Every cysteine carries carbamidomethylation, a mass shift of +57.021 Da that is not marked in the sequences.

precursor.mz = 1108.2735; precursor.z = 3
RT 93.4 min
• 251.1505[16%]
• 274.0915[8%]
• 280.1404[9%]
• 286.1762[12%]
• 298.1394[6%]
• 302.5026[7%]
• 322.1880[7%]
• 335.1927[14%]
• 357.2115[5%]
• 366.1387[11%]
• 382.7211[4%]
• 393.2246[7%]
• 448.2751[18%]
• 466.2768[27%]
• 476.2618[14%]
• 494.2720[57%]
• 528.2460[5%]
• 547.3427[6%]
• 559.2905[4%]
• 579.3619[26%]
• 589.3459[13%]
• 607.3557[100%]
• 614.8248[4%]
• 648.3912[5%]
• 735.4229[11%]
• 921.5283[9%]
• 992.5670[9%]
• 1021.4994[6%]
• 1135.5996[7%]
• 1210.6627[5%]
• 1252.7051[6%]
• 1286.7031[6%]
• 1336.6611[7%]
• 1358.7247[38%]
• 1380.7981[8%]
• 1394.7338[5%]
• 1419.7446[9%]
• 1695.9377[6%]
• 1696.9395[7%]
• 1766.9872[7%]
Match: TLAAHLPAEFTPAVHASLDKFLASVSTVLTSK
Certainty: very high, 99%
Runners-up: nothing close
Modifications: none; Elemental formula: C152H244N38O45; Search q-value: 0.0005; Taxon: Homo sapiens
Peak labels: y3 at 335.19 | y4 at 448.28 | y5 at 547.34 | y6 at 648.39 | y7 at 735.42 | y9 at 921.53 | y10 at 992.57 | y12 at 1252.71 | y13 at 1380.80 | y16 at 1695.94 | y17 at 1766.99 | y26++ at 1358.72 | b3 at 286.18 | b4 at 357.21 | b5 at 494.27 | b6 at 607.36 | b14 at 1419.74 | b5-H2O at 476.26 | b6-H2O at 589.35 | a5 at 466.28 | a6 at 579.36 | int(HL) at 251.15 | int(AAH) at 280.14 | int(PAE) at 298.14 | int(AHL) at 322.19 | int(LAAH) at 393.22 | y16 M+1 at 1696.94

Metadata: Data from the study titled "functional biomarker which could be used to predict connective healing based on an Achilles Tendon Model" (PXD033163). The sample analysed here came from Homo sapiens. Pulverized tendon solubilized in urea/NaCl/ProteaseMAX with bead disruption, reduced, alkylated, trypsin digested overnight, C18 cleanup; C18 EASY-spray nanoLC on Ultimate 3000 with Q Exactive HF, data-dependent HCD; label-free quantification. Peptides were produced with trypsin as the protease. Method used for fragmentation: HCD.